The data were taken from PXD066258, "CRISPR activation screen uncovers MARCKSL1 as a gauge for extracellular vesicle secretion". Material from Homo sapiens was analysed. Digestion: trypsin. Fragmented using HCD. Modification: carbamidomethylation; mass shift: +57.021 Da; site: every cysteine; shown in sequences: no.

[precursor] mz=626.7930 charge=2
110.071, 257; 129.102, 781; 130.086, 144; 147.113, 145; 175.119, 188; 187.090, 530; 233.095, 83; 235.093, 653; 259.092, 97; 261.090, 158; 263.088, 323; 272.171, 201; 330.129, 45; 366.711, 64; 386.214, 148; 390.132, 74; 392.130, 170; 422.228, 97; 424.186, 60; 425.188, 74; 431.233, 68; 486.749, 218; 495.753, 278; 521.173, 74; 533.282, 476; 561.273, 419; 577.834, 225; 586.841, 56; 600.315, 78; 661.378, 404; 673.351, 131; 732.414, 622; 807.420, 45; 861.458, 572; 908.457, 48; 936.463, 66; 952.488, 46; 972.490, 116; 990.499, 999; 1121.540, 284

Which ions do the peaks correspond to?
175.119 -> y_1; 272.171 -> y_2; 386.214 -> y_3; 533.282 -> y_4; 661.378 -> y_5; 732.414 -> y_6; 366.711 -> y_6^2; 861.458 -> y_7; 431.233 -> y_7^2; 990.499 -> y_8; 495.753 -> y_8^2; 1121.540 -> y_9; 561.273 -> y_9^2; 263.088 -> b_2; 392.130 -> b_3; 521.173 -> b_4; 422.228 -> y_7-H2O^2; 972.490 -> y_8-H2O; 486.749 -> y_8-H2O^2; 425.188 -> b_7-H2O^2; 235.093 -> a_2; 233.095 -> int(ME-CO); 259.092 -> int(EE); 261.090 -> int(ME); 330.129 -> int(EEA); 390.132 -> int(MEE)

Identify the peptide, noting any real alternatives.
{"MMEEAKFNPR": 0.99}

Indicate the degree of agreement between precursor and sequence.
The m/z calculates to 626.7943, so the error is -2.0 ppm.

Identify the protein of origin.
Transcription elongation regulator 1 (TCERG1, O14776), residues 735 to 744.

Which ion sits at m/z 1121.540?
At m/z 1121.540 the ion is y_9, which denotes the last 9 residues (MEEAKFNPR), charge 1+.